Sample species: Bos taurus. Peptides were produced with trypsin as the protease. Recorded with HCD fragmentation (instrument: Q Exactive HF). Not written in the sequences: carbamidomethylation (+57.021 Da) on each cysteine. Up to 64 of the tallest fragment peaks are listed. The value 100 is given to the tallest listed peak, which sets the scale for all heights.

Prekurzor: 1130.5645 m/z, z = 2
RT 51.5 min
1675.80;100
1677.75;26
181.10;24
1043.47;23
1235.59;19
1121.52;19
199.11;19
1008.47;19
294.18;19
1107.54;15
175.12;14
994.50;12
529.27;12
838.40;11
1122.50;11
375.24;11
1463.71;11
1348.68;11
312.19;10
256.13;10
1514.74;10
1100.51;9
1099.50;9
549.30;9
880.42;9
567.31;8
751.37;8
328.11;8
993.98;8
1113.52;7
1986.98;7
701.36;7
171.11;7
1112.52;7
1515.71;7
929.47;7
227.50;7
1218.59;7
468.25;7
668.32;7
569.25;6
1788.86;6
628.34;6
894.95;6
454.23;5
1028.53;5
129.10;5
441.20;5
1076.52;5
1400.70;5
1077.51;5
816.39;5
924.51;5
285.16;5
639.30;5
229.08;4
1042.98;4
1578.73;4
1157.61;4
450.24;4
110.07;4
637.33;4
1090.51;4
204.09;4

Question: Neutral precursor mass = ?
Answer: 2259.114 Da, i.e. (m/z − 1.00728) × 2.

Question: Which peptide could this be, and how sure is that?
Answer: SSVPTLPDDIQVQENFDLSR, almost certain, 99%

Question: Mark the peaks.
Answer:
* 175.12 = y(1)
* 375.24 = y(3)
* 637.33 = y(5)
* 751.37 = y(6)
* 880.42 = y(7)
* 1008.47 = y(8)
* 1107.54 = y(9)
* 1235.59 = y(10)
* 1348.68 = y(11)
* 1463.71 = y(12)
* 1578.73 = y(13)
* 1675.80 = y(14)
* 838.40 = y(14)^2
* 1788.86 = y(15)
* 894.95 = y(15)^2
* 1986.98 = y(17)
* 993.98 = y(17)^2
* 1090.51 = y(9)-NH3
* 1218.59 = y(10)-NH3
* 256.13 = b(3)-H2O
* 454.23 = b(5)-H2O
* 567.31 = b(6)-H2O
* 171.11 = int PT-CO
* 181.10 = int PT-H2O
* 199.11 = int PT
* 294.18 = int PTL-H2O
* 312.19 = int PTL
* 328.11 = int PDD
* 441.20 = int LPDD
* 639.30 = int PTLPDD
* 668.32 = int PDDIQV